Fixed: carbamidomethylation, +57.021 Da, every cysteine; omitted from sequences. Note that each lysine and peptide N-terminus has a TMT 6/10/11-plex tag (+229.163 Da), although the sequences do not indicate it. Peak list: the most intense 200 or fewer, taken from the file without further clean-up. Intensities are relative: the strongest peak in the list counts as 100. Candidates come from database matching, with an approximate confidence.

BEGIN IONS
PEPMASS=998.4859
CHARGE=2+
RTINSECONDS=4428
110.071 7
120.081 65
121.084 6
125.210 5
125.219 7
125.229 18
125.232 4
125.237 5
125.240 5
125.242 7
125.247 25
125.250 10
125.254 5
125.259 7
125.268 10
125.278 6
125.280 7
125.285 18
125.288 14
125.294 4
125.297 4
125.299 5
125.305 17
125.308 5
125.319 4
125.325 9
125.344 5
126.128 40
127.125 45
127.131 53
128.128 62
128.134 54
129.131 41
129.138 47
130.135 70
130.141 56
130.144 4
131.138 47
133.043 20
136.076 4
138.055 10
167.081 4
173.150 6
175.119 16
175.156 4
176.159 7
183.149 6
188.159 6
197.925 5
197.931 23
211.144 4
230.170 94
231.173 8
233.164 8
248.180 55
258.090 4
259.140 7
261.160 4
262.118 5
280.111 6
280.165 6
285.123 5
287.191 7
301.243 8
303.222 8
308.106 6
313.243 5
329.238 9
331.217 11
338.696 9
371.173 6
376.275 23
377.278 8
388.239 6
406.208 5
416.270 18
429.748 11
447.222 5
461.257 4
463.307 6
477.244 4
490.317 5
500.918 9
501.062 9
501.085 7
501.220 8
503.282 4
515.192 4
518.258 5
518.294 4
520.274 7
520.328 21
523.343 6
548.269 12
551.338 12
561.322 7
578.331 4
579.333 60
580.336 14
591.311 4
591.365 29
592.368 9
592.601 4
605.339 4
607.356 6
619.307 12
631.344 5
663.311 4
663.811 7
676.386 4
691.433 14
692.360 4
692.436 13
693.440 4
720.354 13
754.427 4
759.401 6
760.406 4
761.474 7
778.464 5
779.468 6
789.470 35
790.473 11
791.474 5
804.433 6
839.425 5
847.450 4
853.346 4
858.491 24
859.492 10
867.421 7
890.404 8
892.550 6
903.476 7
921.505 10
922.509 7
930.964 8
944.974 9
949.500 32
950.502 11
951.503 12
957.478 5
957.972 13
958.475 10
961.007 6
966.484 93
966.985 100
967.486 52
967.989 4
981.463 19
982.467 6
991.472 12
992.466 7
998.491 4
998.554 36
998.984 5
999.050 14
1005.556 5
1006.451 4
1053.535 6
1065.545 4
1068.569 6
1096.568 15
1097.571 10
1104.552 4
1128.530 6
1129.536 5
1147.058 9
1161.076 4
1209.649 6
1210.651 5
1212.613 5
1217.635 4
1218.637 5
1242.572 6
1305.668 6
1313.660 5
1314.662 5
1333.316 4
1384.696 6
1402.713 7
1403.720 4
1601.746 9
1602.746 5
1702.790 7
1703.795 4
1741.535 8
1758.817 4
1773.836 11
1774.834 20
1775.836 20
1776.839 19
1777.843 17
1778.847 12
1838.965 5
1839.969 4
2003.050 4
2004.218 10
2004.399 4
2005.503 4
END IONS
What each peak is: 966.99 parent-CH4SO 2+ 13C; 230.17 cleaved tag; 966.48 parent-CH4SO 2+; 130.14 tag reporter; 120.08 imm. F; 128.13 tag reporter; 130.14 tag reporter; 128.13 tag reporter; 127.13 tag reporter; 967.49 parent-CH4SO 2+ 13C2; 129.14 tag reporter; 131.14 tag reporter; 127.13 tag reporter; 129.13 tag reporter; 126.13 tag reporter; 133.04 imm. C(cam); 981.46 b7; 175.12 y1; 720.35 b5; 548.27 b3; 951.50 y8-CH4SO; 619.31 b4; 331.22 b1; 1601.75 y14-CH4SO; 303.22 a1; 231.17 cleaved tag 13C; 867.42 b6; 520.27 a3; 259.14 y2-NH3; 1702.79 b13-H2O; 982.47 b7 13C; 1384.70 y12-CH4SO; 121.08 imm. F 13C; 607.36 y5; 388.24 b2; 1242.57 b9; 804.43 y7-CH4SO; 1128.53 b8; 1602.75 y14-CH4SO 13C; 1314.66 y11-CH4SO 13C; 406.21 y3-NH3; 1313.66 y11-CH4SO; 839.43 a6; 1129.54 b8 13C; 1212.61 y10-CH4SO; 692.36 a5; 1065.55 y9-CH4SO; 1703.80 b13-H2O 13C; 967.99 parent-CH4SO 2+ 13C3; 130.14 tag reporter; 591.31 a4
Hits: {"TGCATFNFNM[Oxidation]ALFTR": "high, 99%"}
Modified residues: oxidation on M10
Chemical formula: C85[13C]4H135N22[15N]O25S2
Mass error: +1.4 ppm
Matched intensity: 47%
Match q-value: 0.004
Source protein: Alpha-2-macroglobulin-like (LOC115560909, A0A8C5BZ34)
Position in protein: 304-318
Observed mass: 1994.957 Da
Apparently also in the isolation window: GCALQCAILSPAFK/2 at m/z 997.56, with 376.28 y1; 447.22 b2; 518.26 b3; 523.34 y2; 631.34 b4; 691.43 y4; 759.40 b5; 778.46 y5

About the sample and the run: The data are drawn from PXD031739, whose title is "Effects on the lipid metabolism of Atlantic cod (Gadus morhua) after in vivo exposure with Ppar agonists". The sample originates from Gadus morhua. The peptides result from digestion with trypsin. Mass spectrometer: Q Exactive. Fragmentation method: HCD.